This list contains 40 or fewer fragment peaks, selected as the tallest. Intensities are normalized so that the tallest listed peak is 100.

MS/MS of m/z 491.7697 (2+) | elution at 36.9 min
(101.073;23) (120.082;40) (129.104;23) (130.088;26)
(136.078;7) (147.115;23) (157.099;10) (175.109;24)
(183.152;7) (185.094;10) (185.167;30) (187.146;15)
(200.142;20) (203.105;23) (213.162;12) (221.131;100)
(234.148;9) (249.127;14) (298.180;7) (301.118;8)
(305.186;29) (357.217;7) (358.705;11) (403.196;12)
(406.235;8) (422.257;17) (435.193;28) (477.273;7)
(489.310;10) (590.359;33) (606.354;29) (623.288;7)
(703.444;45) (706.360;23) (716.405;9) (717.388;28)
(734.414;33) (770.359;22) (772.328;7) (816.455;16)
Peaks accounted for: 147.115 -> y1+ +K; 305.186 -> y3+ +GT; 406.235 -> y4+ +T; 606.354 -> y6+ +LS; 734.414 -> y7+ +Q; 249.127 -> b2+ +TF; 129.104 -> y1-H2O+; 130.088 -> y1-NH3+; 716.405 -> y7-H2O+; 717.388 -> y7-NH3+; 358.705 -> y7-H2O++; 221.131 -> a2+; 101.073 -> Imm-Q; 120.082 -> Imm-F
Ranking:
1. TFQLSTGTK, secure
PTMs: none; Chemical formula: C43H71N11O15; Monoisotopic mass: 981.5131 Da; Mass error: +11.9 ppm; Bonds covered: 5 of 8; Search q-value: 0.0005; Measured neutral mass: 981.525 Da; Residues whose order the peaks leave open: T1-F2, L4-S5, G7-T8

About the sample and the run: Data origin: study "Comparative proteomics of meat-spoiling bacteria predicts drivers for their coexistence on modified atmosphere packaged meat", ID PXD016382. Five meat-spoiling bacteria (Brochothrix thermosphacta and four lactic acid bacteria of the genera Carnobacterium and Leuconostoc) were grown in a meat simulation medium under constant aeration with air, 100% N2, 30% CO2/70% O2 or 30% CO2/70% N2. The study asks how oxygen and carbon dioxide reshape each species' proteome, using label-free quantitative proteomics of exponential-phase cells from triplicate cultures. Experimental condition: material: bacterial cells; medium: meat simulation medium; time: exponential growth phase. Enzymatic digestion was performed using trypsin. Mass spectrometer Q Exactive HF-X, fragmentation HCD.